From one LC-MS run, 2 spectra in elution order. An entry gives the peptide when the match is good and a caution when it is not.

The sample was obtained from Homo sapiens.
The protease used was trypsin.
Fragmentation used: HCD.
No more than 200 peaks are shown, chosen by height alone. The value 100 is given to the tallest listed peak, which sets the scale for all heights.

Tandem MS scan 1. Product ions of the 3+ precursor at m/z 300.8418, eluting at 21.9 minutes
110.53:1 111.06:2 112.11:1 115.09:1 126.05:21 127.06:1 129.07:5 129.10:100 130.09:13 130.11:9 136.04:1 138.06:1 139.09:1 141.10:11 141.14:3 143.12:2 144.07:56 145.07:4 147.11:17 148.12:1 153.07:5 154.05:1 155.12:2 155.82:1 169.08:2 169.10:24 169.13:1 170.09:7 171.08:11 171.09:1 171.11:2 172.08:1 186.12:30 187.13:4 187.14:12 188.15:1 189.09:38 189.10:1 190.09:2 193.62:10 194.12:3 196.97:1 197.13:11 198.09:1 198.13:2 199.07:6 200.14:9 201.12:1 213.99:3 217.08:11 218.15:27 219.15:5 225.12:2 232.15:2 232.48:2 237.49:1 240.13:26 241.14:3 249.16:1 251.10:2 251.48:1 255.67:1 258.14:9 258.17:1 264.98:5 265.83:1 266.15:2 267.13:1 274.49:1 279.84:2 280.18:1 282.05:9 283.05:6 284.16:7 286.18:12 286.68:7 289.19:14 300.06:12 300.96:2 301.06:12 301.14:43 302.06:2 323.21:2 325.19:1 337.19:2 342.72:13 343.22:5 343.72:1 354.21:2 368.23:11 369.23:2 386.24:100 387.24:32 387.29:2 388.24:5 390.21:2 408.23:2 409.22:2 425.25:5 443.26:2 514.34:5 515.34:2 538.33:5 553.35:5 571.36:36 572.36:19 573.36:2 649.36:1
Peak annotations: y1 at 147.11; y2 at 218.15; y3 at 289.19; y4 at 386.24; y4^2 at 193.62; y5 at 514.34; y6 at 571.36; y6^2 at 286.18; y7^2 at 342.72; b2 at 217.08; b5^2 at 258.14; y1-H2O at 129.10; y1-NH3 at 130.09; y2-H2O at 200.14; y2-NH3 at 201.12; y4-H2O at 368.23; y5-NH3^2 at 249.16; b2-H2O at 199.07; a2 at 189.09; int. PA-CO at 141.10; int. LG-CO at 143.12; int. PA at 169.10; int. LG at 171.11; int. GK at 186.12; int. PAA at 240.13; int. GKPA at 354.21; y1-H2O 13C at 130.11; y1 13C at 148.12; int. GK 13C at 187.13; a2 13C at 190.09; y4^2 13C at 194.12; y2 13C at 219.15; int. PAA 13C at 241.14; y6^2 13C at 286.68; y7^2 13C at 343.22; y7^2 13C2 at 343.72; y4 13C at 387.24; y4 13C2 at 388.24; y5 13C at 515.34; y6 13C at 572.36; y6 13C2 at 573.36
Assignment: DTLGKPAAK, very high

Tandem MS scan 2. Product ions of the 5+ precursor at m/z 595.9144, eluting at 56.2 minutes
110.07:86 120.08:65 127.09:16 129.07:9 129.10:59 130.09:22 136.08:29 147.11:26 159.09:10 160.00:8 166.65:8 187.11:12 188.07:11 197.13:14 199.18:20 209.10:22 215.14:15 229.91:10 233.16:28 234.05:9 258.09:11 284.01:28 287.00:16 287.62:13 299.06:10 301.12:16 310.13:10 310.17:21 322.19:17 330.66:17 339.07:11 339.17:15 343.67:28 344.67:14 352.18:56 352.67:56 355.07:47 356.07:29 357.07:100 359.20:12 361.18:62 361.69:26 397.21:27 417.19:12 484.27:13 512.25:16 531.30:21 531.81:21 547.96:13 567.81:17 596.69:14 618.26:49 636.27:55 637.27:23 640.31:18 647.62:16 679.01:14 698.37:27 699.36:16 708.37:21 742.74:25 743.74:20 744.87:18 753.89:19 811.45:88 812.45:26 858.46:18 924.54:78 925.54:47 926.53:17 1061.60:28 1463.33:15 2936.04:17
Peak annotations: y1 at 147.11; y2 at 310.17; y3 at 397.21; y6 at 698.37; y7 at 811.45; y8 at 924.54; y9 at 1061.60; y9^2 at 531.30; y20^3 at 742.74; b6 at 636.27; y1-H2O at 129.10; y1-NH3 at 130.09; b6-H2O at 618.26; b6-NH3^2 at 310.13; a2 at 127.09; int. GA at 129.07; int. TI-H2O at 197.13; int. AH at 209.10; int. TI at 215.14; int. IAH at 322.19; imm(H) at 110.07; imm(F) at 120.08; imm(Y) at 136.08; y9^2 13C at 531.81; b6 13C at 637.27; y7 13C at 812.45; y8 13C at 925.54
Assignment: GPDHQTILFNHGAVQNIAHLLTSLSYK as its M+1 isotope, moderate / GPDHQTILFNHGAVQN[Deamidated]IAHLLTSLSYK, very low / GPDHQTILFNHGAVQ[Deamidated]NIAHLLTSLSYK, very low